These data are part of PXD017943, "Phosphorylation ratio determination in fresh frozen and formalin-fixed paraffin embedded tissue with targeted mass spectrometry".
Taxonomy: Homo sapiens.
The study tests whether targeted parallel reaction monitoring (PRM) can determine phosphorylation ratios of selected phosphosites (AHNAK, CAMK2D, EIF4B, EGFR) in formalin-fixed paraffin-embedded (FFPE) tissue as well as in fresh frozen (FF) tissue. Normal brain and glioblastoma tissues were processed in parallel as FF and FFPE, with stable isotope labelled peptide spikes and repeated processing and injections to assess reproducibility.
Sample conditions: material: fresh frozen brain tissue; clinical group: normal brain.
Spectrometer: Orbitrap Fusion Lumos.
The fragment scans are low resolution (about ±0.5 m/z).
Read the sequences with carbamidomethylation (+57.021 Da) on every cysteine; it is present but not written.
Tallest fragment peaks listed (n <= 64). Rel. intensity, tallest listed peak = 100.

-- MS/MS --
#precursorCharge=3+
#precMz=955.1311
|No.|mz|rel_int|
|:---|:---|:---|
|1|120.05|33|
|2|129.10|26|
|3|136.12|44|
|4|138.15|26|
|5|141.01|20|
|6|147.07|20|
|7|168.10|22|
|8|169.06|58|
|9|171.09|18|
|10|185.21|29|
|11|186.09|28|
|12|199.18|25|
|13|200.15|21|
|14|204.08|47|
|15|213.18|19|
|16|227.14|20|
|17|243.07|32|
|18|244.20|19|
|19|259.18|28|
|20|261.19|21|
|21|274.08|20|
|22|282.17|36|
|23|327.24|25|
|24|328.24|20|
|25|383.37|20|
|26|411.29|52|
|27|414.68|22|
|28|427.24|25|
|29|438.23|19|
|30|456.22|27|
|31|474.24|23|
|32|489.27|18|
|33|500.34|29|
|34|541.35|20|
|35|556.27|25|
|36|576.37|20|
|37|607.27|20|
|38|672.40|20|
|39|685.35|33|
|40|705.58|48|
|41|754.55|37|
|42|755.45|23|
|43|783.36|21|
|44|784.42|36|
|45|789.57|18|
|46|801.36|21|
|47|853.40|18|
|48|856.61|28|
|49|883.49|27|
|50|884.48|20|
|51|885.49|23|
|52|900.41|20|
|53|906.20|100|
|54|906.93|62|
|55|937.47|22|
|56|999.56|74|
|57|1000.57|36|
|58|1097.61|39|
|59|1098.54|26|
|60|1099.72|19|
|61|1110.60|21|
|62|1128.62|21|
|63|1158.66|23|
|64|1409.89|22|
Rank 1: AATTEPTEVEEVVPALEPTETLLS[Phospho]EK
Match confidence: 0.80
Competing matches: AATTEPTEVEEVVPALEPTET[Phospho]LLSEK 0.15
The doubt is over which residue is modified.
From protein: Bcl-2-like protein 13 (BCL2L13, Q9BXK5)
Location: 387-412
Measured neutral mass: 2862.371 Da
What each peak is for the first candidate:
y1-H2O+ 129.10
y1+ 147.07
y2-NH3+ 259.18
b4-H2O+ 327.24
b5-H2O+ 456.22
b5+ 474.24
y4+ 556.27
b7+ or y6-H3PO4+ 672.40
y13-H3PO4++ 705.58
y13++ 754.55
b8-H2O+ 783.36
b8+ or y7-H3PO4+ 801.36
y15++ 853.40
b9+ 900.41
y9-H3PO4+ 999.56
y9+ 1097.61
y9+ iso1 1098.54
y10-H3PO4+ 1128.62
b11+ 1158.66